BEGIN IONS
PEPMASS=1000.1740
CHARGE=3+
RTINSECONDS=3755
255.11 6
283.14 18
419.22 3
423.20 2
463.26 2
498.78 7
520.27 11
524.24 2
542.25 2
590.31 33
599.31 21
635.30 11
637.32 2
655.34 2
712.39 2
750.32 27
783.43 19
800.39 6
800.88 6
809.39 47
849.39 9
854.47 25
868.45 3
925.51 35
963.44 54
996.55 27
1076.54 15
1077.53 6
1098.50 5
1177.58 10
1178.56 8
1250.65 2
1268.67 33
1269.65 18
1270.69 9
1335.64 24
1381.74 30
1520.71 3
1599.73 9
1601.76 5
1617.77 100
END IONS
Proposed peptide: KALAAQEAAAANSAIPGQGTTINVDDTSGGAK
Confidence: 99%
Share of listed intensity explained: 90%
Cleavages seen: 18 of 31
Protein: Ras-related protein RABA2c (RABA2C, Q96283)
Taxon: Arabidopsis thaliana
Precursor neutral mass: 2997.500 Da
Order not fixed by the main ion series: K1-E7, N12-S13, G17-Q18, G19-T20, S28-K32
Fragment annotation: 283.14: internal-PGQ; 419.22: y5; 463.26: b10(2+); 498.78: b11(2+); 520.27: y6; 542.25: internal-PGQGTT; 590.31: b13-18(2+); 599.31: b13(2+); 635.30: y7; 712.39: b7; 750.32: y8; 783.43: b8; 800.39: y17-18(2+); 800.88: y17-17(2+); 809.39: y17(2+); 849.39: y9; 854.47: b9; 925.51: b10; 963.44: y10; 996.55: b11; 1076.54: y11; 1177.58: y12; 1250.65: b14-18; 1268.67: b14; 1335.64: y14; 1381.74: b15; 1520.71: y16; 1599.73: y17-18; 1617.77: y17

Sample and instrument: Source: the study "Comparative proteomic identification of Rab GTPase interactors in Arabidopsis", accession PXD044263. Sample species: Arabidopsis thaliana. Liquid-grown seedling roots treated with NAA; DTSSP crosslinking, microsome solubilisation in CHAPS, anti-GFP magnetic bead co-IP; short SDS-PAGE, in-gel trypsin digestion; C18 nanoLC 60 min gradient, Q Exactive HF, top-12 HCD. Recorded for this sample: strain: Col-0; material: roots; treatment: naphthyl acetic acid; dose: 5 µM; time: 3 days after treatment (17 days growth); medium: 0.3x Murashige and Skoog, 1% sucrose, liquid; extract: anti-GFP co-immunoprecipitation of crosslinked microsomes. The proteins were cleaved with trypsin.